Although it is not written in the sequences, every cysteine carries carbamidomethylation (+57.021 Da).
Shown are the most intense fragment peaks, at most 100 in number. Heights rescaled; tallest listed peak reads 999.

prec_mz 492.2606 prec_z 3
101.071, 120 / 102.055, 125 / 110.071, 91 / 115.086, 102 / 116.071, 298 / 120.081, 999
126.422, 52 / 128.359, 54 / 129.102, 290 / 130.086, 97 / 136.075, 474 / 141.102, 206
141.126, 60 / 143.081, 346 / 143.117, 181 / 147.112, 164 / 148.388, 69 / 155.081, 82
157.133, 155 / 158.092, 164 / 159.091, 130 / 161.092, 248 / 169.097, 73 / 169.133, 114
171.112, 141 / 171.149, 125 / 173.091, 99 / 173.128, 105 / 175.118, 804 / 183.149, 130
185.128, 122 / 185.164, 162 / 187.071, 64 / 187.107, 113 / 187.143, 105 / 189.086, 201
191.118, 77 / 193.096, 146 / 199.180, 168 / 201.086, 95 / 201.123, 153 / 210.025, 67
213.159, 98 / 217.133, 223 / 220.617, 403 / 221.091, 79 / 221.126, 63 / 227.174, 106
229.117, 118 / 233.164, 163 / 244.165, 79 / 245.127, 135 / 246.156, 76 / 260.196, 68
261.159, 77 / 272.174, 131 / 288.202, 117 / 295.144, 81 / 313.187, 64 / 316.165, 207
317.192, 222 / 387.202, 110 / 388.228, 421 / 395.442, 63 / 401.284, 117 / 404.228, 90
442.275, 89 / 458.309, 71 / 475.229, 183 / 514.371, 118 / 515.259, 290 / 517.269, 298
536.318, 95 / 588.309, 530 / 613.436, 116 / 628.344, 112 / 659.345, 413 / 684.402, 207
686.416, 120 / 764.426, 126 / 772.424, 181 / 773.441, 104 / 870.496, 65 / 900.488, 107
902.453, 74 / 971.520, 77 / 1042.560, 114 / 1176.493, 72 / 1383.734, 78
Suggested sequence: STPFAAQLAAEAAAR
Confidence: 99%
Modified residues: none
Calculated monoisotopic mass: 1473.7576 Da
Precursor mass error: +1.6 ppm
Share of listed intensity explained: 41%
Bonds covered: 12 of 14
Measured neutral mass: 1473.760 Da
Order not fixed by the main ion series: S1-T2, P3-F4
Assigned peaks:
- 101.071: immonium Q
- 102.055: immonium E
- 120.081: immonium F
- 158.092: y1-NH3
- 161.092: a2
- 175.118: y1
- 189.086: b2
- 246.156: y2
- 313.187: int AQL
- 316.165: int PFA
- 317.192: y3
- 387.202: int PFAA
- 388.228: y4
- 515.259: int PFAAQ
- 517.269: y5
- 588.309: y6
- 628.344: int PFAAQL
- 659.345: y7
- 772.424: y8
- 900.488: y9
- 971.520: y10
- 1042.560: y11

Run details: The enzyme used for digestion was trypsin.